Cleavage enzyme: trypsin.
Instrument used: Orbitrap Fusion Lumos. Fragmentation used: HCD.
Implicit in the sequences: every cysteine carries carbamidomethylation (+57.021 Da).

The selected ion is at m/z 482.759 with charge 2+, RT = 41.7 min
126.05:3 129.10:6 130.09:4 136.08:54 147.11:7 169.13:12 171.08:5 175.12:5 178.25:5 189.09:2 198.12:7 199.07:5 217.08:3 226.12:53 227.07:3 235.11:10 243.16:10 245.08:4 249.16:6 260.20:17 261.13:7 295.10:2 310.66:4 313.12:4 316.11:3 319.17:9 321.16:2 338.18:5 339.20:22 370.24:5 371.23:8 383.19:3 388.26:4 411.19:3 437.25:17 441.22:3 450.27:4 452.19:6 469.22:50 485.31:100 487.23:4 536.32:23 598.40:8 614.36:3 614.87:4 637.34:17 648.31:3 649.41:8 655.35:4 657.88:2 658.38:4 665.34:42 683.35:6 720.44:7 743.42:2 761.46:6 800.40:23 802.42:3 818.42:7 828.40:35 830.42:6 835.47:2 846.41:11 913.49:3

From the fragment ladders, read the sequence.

With m/z 482.759 and charge 2+, the precursor has a neutral mass of 963.503 Da.

y series, reading in from the C-terminus, initial value water plus a proton (19.018):
y1 175.12: +156.10 = R
y2 338.18: +163.06 = Y
y3 437.25: +99.07 = V
y4 536.32: +99.07 = V
y5 649.41: +113.09 = L/I
y6 720.44: +71.03 = A
y7 835.47: +115.03 = D
From the last y ion to the whole peptide (MH+): 129.04 = E

Series: b; read from: N-terminus; start: a proton (1.007):
b2 245.08: +244.07 = perhaps D + E, or M(+15.99) + P (order unknown)
b3 316.11: +71.03 = A

Assigned peptide EDALVVYR, theoretical mass 963.503 Da. Telling L from I takes more than these masses.

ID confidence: high, 99%
Matched peaks:
136.08: immonium Y
175.12: y1
217.08: a2
227.07: b2-H2O
245.08: b2
316.11: b3
321.16: y2-NH3
338.18: y2
411.19: b4-H2O
437.25: y3
536.32: y4
649.41: y5
720.44: y6
835.47: y7
Probable second peptide in the scan: ESNRPVYIPQIK/3 at m/z 481.94, with y1 147.11, y2 260.20, y3 388.26, y4 485.31, b4 487.23, y5 598.40, b6 683.35, y6 761.46, b7 846.41